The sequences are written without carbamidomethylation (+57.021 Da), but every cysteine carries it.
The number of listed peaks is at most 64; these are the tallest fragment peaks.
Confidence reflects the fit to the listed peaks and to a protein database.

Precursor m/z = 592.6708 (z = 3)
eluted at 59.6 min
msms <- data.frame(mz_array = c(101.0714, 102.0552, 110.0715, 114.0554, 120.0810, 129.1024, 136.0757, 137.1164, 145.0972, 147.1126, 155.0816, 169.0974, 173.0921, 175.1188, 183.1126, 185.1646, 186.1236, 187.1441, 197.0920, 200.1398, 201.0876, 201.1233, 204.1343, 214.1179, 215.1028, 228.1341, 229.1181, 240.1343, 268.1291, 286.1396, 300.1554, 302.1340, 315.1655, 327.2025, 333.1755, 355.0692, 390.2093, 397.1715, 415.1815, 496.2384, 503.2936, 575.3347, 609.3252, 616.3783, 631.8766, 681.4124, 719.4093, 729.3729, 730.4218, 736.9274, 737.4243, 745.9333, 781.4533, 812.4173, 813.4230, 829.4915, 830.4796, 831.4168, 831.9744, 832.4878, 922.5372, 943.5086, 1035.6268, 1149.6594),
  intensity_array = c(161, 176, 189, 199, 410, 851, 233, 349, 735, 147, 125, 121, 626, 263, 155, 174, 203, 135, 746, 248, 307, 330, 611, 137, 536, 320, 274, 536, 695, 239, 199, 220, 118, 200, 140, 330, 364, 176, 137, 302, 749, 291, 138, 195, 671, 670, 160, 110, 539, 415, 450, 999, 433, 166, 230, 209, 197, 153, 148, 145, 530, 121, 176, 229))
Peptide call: (ac)-ATAEVLNIGKKLYEGK
Confidence: 99%
PTMs: acetylation on the N-terminus
Precursor mass error: +4.3 ppm
Cleavages seen: 14 of 15
Interpreted peaks: 102.0552 immonium E; 114.0554 b1; 129.1024 y1-H2O; 136.0757 immonium Y; 145.0972 internal TA-CO; 147.1126 y1; 155.0816 internal TA-H2O; 173.0921 internal TA; 186.1236 y2-H2O; 197.0920 b2-H2O; 200.1398 internal LN-CO; 201.0876 internal AE; 201.1233 internal EV-CO; 204.1343 y2; 215.1028 b2; 228.1341 internal LN; 229.1181 internal EV; 268.1291 b3-H2O; 286.1396 b3; 300.1554 internal AEV; 302.1340 internal TAE; 315.1655 y3-H2O; 327.2025 internal VLN; 333.1755 y3; 397.1715 b4-H2O; 415.1815 b4; 496.2384 y4; 575.3347 y10²⁺; 609.3252 y5; 631.8766 y11²⁺; 681.4124 y12²⁺; 719.4093 y6-H2O; 736.9274 y13-H2O²⁺; 737.4243 y6; 745.9333 y13²⁺; 781.4533 y14²⁺; 831.9744 y15²⁺; 922.5372 y8; 1035.6268 y9; 1149.6594 y10

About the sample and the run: The sample derives from Homo sapiens. Sample details: material: cell lysate; method: SILAC, Q Exactive; silac pair: MCF-10A vs MCF-7. The protease here was trypsin. Fragmented by HCD.